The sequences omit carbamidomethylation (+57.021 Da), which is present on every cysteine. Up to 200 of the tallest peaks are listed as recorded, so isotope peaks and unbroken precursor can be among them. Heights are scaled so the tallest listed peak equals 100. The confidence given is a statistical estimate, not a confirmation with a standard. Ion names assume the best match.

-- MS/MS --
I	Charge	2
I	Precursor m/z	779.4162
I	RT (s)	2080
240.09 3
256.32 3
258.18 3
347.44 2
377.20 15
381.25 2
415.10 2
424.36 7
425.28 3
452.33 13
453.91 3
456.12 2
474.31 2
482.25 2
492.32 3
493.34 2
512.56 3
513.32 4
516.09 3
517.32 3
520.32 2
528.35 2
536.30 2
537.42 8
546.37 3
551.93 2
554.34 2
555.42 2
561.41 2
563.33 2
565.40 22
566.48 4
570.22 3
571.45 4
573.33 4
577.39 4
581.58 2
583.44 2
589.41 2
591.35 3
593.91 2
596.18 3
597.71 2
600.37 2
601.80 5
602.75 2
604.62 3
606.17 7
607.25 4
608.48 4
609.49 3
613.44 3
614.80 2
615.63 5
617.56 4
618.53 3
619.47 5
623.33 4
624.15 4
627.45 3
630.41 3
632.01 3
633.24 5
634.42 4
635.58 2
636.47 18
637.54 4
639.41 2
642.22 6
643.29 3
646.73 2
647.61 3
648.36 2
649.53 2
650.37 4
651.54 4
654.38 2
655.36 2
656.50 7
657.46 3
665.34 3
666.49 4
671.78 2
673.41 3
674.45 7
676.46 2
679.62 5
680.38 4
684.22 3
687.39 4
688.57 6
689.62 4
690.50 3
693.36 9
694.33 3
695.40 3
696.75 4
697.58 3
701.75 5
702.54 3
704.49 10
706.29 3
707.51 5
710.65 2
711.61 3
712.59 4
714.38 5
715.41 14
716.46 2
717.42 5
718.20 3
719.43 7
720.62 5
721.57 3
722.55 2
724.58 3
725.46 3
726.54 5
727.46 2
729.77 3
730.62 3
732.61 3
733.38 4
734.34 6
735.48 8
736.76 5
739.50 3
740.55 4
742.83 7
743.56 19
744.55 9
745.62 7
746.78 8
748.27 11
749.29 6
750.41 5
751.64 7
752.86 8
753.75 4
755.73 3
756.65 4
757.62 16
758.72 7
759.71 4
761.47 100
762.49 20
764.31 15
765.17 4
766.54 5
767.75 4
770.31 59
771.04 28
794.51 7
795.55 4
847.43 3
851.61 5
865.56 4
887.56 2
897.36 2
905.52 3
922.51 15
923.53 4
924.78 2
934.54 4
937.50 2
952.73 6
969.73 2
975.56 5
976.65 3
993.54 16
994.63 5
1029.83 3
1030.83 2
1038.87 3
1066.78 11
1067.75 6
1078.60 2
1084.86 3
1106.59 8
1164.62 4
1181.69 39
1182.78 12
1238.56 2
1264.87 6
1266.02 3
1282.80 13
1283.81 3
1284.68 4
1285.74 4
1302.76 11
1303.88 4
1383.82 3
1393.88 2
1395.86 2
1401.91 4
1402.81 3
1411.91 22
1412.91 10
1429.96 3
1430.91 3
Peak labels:
* 377.20 = y3
* 492.32 = y4
* 707.51 = y6
* 764.31 = y7
* 922.51 = y9
* 993.54 = y10
* 1106.59 = y11
* 1302.76 = y13
* 256.32 = b2
* 452.33 = b4
* 565.40 = b5
* 636.47 = b6
* 693.36 = b7
* 794.51 = b8
* 851.61 = b9
* 1066.78 = b11
* 1181.69 = b12
* 1282.80 = b13
* 1411.91 = b14
* 619.47 = b6-NH3
* 537.42 = a5
* 770.31 = parent-H2O 2+
* 566.48 = b5 13C
* 637.54 = b6 13C
* 694.33 = b7 13C
* 765.17 = y7 13C
* 795.55 = b8 13C
* 923.53 = y9 13C
* 994.63 = y10 13C
* 1067.75 = b11 13C
* 1182.78 = b12 13C
* 1283.81 = b13 13C
* 1303.88 = y13 13C
* 1412.91 = b14 13C
Possible sequences:
* RVPVIAGTGTNDTEK (99%)
Error: +1.3 ppm
Explained intensity: 33%
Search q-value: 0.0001
From protein: 4-hydroxy-tetrahydrodipicolinate synthase (dapA, A6QGU6)

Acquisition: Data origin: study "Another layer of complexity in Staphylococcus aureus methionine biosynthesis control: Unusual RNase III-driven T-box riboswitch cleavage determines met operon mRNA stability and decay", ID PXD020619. The analysed material came from Staphylococcus aureus subsp. aureus str. Newman. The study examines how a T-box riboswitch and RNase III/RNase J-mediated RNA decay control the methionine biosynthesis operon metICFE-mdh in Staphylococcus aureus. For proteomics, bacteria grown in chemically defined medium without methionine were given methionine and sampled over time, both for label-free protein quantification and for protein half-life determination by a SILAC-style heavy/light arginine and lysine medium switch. Protein digestion was performed with trypsin. Fragmented by CID. Fragment m/z values are accurate only to about 0.5.